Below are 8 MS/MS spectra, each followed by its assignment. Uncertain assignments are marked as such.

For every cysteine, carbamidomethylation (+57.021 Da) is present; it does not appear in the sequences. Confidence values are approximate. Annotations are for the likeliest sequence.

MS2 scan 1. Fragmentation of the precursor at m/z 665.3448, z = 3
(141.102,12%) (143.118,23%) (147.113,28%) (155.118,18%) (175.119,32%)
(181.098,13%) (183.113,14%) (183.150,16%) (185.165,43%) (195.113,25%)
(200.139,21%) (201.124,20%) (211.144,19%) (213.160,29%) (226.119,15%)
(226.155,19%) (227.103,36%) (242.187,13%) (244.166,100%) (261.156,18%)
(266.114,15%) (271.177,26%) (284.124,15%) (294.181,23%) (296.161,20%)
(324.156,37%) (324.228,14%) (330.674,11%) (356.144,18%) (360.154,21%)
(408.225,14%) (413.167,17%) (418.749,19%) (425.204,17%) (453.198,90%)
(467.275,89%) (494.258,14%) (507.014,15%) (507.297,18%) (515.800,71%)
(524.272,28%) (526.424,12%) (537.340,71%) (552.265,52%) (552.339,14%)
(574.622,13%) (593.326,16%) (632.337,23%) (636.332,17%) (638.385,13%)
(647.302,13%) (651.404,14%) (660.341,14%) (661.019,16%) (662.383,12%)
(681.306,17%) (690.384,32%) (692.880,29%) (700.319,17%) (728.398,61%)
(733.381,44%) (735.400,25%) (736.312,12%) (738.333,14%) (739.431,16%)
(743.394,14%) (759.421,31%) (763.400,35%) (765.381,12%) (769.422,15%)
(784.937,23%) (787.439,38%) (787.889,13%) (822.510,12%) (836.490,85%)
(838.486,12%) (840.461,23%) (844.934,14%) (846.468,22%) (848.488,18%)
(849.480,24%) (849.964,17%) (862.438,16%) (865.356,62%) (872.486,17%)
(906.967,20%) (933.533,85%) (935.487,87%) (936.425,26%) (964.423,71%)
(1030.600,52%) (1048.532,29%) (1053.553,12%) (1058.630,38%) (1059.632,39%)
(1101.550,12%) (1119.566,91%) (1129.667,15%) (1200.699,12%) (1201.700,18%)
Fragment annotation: y1 (147.113) | y2 (244.166) | y5 (537.340) | y6 (638.385) | y7 (739.431) | y8 (836.490) | y8++ (418.749) | y9 (933.533) | y9++ (467.275) | y10 (1030.600) | y10++ (515.800) | y11 (1129.667) | b3 (284.124) | b4 (413.167) | b7 (736.312) | b8 (865.356) | b9 (964.423) | y2-H2O (226.155) | y10-NH3++ (507.297) | b3-H2O (266.114) | a9 (936.425) | internal VPP (294.181) | internal PPT (296.161) | internal PEP (324.156) | internal PEE (356.144) | internal EPPE (453.198) | internal PPPTT (494.258) | internal PPEEV (552.265) | internal PTTPPV (593.326)
Candidate sequences:
1. EGPEPPEEVPPPTTPPVPK, 0.99

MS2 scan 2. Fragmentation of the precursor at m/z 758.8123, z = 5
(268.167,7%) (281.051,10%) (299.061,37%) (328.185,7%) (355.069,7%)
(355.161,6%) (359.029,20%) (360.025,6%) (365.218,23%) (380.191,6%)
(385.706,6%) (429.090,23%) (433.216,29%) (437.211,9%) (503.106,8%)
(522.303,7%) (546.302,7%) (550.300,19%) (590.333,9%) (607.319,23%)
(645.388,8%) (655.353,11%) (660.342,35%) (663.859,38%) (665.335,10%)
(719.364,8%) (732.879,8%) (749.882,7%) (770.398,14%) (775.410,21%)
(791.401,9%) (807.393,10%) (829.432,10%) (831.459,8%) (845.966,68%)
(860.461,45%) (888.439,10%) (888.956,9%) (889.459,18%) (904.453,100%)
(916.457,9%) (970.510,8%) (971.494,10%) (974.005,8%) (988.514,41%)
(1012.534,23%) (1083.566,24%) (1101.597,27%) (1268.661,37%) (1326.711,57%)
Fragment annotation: y4 (433.216) | y5 (546.302) | y6 (660.342) | y8 (860.461) | y9 (988.514) | y10 (1101.597) | y12 (1326.711) | y12++ (663.859) | y16++ (845.966) | b3 (328.185) | b8 (770.398) | b10 (1012.534) | b11 (1083.566) | y9-H2O (970.510) | y9-NH3 (971.494) | y12-NH3++ (655.353) | internal LGP (268.167) | internal GPAE (355.161) | internal LPPG (365.218) | internal PPGQ (380.191) | internal PPGQG (437.211) | internal PPGQGL (550.300) | internal PPGLPQ (590.333)
Candidate sequences:
1. VLDLSGNALEALPPGQGLGPAEPPGLPQLQSLNLSGNR, 0.90

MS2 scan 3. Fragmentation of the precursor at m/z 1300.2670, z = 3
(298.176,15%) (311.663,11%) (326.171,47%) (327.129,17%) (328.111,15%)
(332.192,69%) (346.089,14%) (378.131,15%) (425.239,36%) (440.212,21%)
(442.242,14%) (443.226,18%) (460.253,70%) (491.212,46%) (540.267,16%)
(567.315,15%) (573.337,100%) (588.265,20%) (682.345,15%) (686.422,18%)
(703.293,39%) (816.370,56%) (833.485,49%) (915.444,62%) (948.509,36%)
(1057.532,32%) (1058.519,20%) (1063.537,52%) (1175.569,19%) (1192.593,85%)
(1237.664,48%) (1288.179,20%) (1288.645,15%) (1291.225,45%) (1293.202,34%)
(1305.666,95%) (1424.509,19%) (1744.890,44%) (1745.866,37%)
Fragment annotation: y3 (332.192) | y4 (460.253) | y5 (573.337) | y6 (686.422) | y7 (833.485) | y8 (948.509) | y9 (1063.537) | y10 (1192.593) | y11 (1305.666) | y15 (1744.890) | b4 (491.212) | b5 (588.265) | b6 (703.293) | b7 (816.370) | b8 (915.444) | b10 (1057.532) | y4-H2O (442.242) | y4-NH3 (443.226) | y10-NH3 (1175.569) | y11-NH3 (1288.645) | internal PDI (326.171) | internal PDN (327.129) | internal DPD (328.111) | internal DDD (346.089) | internal DFD (378.131) | internal PDIV (425.239) | internal PDNL (440.212) | internal PDIVAA (567.315)
Candidate sequences:
1. LDFDPDIVAALDDDFDFDDPDNLLEDDFILQANK, 0.90

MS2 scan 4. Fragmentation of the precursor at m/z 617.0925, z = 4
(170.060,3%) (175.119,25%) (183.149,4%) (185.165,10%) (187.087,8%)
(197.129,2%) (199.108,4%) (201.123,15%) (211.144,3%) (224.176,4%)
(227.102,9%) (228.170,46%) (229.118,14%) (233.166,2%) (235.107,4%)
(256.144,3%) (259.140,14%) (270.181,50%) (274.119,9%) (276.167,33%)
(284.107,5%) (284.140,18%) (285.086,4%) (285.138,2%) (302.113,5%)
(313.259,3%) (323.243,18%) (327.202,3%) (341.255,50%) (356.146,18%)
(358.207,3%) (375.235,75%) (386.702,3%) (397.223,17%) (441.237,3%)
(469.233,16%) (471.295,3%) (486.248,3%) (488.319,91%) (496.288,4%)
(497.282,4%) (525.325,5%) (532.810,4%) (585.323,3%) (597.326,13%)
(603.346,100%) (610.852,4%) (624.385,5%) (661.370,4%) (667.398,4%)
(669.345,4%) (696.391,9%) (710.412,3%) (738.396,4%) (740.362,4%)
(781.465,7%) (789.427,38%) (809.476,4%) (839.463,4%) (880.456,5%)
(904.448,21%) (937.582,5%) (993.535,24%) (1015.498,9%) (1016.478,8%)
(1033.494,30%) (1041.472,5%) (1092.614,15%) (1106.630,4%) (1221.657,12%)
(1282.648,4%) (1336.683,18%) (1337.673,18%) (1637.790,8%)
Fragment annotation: y1 (175.119) | y2 (276.167) | y3 (375.235) | y4 (488.319) | y5 (603.346) | y6 (789.427) | y7 (904.448) | y8 (1033.494) | b2 (228.170) | b3 (341.255) | b6 (696.391) | b7 (809.476) | b10++ (610.852) | b11++ (667.398) | y2-NH3 (259.140) | y3-NH3 (358.207) | y4-NH3 (471.295) | y6-NH3++ (386.702) | b2-NH3 (211.144) | b3-H2O (323.243) | a3 (313.259) | internal PE-CO (199.108) | internal VT (201.123) | internal PE (227.102) | internal VE (229.118) | internal PW-CO (256.144) | internal DW-CO (274.119) | internal PW (284.140) | internal DW (302.113) | internal PEE (356.146) | internal PWL (397.223) | internal IPEE (469.233) | internal PWLV (496.288) | internal PEELK (597.326) | internal PWLVED (740.362)
Candidate sequences:
1. VKIPEELKPWLVEDWDLVTR, 0.99

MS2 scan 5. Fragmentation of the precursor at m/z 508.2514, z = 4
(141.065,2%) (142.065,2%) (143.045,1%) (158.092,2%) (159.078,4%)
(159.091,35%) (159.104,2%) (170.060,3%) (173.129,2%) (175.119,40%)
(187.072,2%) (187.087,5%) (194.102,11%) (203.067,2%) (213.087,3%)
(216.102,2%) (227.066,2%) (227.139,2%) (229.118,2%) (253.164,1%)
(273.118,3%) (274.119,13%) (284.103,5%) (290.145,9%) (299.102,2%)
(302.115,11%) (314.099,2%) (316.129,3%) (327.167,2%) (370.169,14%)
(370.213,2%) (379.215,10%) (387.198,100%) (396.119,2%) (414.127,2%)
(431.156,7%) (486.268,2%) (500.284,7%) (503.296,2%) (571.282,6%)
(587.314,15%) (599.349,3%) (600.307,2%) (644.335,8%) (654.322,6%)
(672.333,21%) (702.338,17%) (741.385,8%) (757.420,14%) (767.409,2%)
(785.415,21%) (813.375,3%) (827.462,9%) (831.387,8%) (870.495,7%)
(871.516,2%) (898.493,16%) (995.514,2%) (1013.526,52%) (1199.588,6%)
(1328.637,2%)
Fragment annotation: y1 (175.119) | y2 (290.145) | y3 (387.198) | y3++ (194.102) | y4 (500.284) | y5 (587.314) | y6 (702.338) | y7 (831.387) | b2 (187.072) | b5 (571.282) | b6 (672.333) | b7 (785.415) | b8 (898.493) | b9 (1013.526) | b10++ (600.307) | b11 (1328.637) | y1-NH3 (158.092) | y2-NH3 (273.118) | y3-NH3 (370.169) | y7-H2O (813.375) | b6-H2O (654.322) | b7-H2O (767.409) | b9-H2O (995.514) | a2 (159.078) | a6 (644.335) | a7 (757.420) | internal DS (203.067) | internal PD (213.087) | internal LD (229.118) | internal DW-CO (274.119) | internal DW (302.115) | internal WE (316.129) | internal DWE (431.156) | internal LRDT (486.268) | imm. W (159.091)
Candidate sequences:
1. GELRDTILDWEDSLPDR, 0.99

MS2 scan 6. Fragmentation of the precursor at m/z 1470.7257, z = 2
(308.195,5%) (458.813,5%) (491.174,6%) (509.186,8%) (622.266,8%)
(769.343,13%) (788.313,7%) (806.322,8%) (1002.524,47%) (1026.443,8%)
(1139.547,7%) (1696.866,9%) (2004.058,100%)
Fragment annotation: y6 (769.343) | y9 (1026.443) | y10 (1139.547) | y15 (1696.866) | y18 (2004.058) | y18++ (1002.524) | b4 (509.186) | b5 (622.266) | b4-H2O (491.174) | b7-H2O (806.322) | internal IPP (308.195)
Candidate sequences:
1. DYTEIDSIPPLPLYALLAADQDTSYR, 0.90

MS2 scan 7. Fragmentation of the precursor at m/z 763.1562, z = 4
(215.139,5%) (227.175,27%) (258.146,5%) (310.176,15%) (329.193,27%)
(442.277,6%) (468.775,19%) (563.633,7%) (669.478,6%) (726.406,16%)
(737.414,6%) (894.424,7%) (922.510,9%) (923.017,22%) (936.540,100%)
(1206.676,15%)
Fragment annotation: y3 (329.193) | y4 (442.277) | y6 (726.406) | y8 (936.540) | y8++ (468.775) | y11 (1206.676) | b2 (227.175) | internal EK (258.146)
Candidate sequences:
1. LIVTSATMDAEKFAAFFGNVPIFHIPGR, 0.60

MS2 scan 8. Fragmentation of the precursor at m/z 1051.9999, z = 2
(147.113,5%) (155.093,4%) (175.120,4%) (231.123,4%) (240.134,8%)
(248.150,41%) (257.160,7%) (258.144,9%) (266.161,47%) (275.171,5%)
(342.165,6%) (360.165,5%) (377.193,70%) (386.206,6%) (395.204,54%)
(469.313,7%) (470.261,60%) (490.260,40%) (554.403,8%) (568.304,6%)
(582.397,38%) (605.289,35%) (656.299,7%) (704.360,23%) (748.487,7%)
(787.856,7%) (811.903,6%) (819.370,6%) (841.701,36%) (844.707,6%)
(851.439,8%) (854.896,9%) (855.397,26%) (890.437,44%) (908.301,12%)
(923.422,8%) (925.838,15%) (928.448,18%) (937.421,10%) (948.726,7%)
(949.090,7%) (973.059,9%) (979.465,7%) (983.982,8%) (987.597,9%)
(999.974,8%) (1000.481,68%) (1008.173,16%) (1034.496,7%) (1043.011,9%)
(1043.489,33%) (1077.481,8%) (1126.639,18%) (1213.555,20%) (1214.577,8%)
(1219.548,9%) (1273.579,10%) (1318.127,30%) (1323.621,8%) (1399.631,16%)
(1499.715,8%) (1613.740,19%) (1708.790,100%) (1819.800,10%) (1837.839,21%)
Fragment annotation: y1 (147.113) | y2 (275.171) | y4 (490.260) | y5 (605.289) | y6 (704.360) | y7 (890.437) | y12 (1323.621) | y17 (1708.790) | y17++ (854.896) | y18 (1837.839) | b2 (266.161) | b3 (395.204) | b13 (1213.555) | b14 (1399.631) | b16 (1613.740) | y2-H2O (257.160) | y2-NH3 (258.144) | y3-NH3 (386.206) | y18-H2O (1819.800) | b2-H2O (248.150) | b3-H2O (377.193) | b9-H2O (819.370) | parent-NH3++ (1043.489)
Candidate sequences:
1. HKEPGSGSGGGVYWVDSQQK, 0.90

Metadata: The sample under study is from Homo sapiens. The study asks how SIRT6 and the anaphase-promoting complex (APC/C) regulate each other during mitosis. HEK293T cells stably expressing FLAG-tagged SIRT6 or an empty vector were arrested in mitosis with paclitaxel, and anti-FLAG immunoprecipitates were analysed by affinity purification mass spectrometry to find SIRT6 interaction partners. Paclitaxel-arrested 293T cells lysed, anti-FLAG immunoprecipitation, SDS-PAGE, in-gel tryptic digestion; nano-LC C18 120 min gradient, Q Exactive HF-X DDA, ion trap CID MS/MS; Sequest HT/Proteome Discoverer and SAINT scoring. Recorded for this sample: strain: HEK293T; material: cells; treatment: paclitaxel (mitotic arrest); time: mitosis; medium: DMEM with 10% fetal bovine serum; extract: anti-FLAG immunoprecipitation, in-gel digest. The enzyme used for digestion was trypsin. MS2 fragmentation method: HCD.